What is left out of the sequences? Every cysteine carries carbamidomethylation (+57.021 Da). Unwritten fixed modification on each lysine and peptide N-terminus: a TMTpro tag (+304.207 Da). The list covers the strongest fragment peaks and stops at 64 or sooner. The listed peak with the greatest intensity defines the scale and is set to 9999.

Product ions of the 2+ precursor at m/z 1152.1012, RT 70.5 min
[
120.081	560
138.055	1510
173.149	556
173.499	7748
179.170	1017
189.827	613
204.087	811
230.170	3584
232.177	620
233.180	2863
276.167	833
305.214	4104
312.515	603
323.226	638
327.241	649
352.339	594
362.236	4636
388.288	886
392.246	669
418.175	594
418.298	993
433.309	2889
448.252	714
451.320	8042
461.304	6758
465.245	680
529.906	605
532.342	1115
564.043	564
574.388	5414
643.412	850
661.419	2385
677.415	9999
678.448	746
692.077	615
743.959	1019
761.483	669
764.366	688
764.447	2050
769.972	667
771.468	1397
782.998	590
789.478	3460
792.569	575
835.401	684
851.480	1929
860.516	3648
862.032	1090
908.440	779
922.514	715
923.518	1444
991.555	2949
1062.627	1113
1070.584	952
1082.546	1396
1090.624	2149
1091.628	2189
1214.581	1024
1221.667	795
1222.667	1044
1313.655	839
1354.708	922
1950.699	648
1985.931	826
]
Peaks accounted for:
451.320 → y1 +K
677.415 → y3 +PE
764.447 → y4 +S
851.480 → y5 +S
922.514 → y6 +A
1082.546 → y7 +C
362.236 → b1 +G
461.304 → b2 +V
574.388 → b3 +L
661.419 → b4 +S
789.478 → b5 +Q
860.516 → b6 +A
991.555 → b7 +M
1090.624 → b8 +V
1221.667 → b9 +M
643.412 → b4-H2O
771.468 → b5-H2O
433.309 → a2
761.483 → a5
1062.627 → a8
418.175 → internal SQAM
305.214 → cleaved tag
1091.628 → b8 13C
1222.667 → b9 13C
Call: GVLSQAMVMCASSPEK - 0.99
Formula: C85[13C]14H169N21[15N]4O30S3; Cleavages seen: 14 of 15; Observed mass: 2302.188 Da; Residues the ladder does not order: P14-E15

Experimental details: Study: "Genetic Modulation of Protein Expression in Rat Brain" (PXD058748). Sampled organism(s): Rattus norvegicus. Sample details: material: whole brain. Proteins were digested with trypsin. Note that the data were acquired on Orbitrap Fusion with HCD fragmentation.